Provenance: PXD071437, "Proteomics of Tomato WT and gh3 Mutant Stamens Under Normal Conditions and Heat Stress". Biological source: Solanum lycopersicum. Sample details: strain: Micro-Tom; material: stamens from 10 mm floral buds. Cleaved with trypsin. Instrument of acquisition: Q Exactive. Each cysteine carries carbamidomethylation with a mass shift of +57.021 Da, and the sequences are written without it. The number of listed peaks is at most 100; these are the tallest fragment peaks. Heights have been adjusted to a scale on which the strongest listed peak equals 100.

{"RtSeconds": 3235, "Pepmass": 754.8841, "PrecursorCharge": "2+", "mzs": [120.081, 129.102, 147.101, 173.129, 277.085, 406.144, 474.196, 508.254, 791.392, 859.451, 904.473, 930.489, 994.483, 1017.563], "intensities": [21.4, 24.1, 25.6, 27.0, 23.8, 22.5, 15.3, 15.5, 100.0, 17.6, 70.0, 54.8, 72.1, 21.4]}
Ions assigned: 791.392: y8+, 904.473: y9+, 1017.563: y10+, 129.102: y1-H2O+, 474.196: b4-H2O+, 120.081: immonium F
Candidate: ETNFLLGDAESGKK - uncertain, 60% or none of these - uncertain, 40%
Measured neutral mass: 1507.754 Da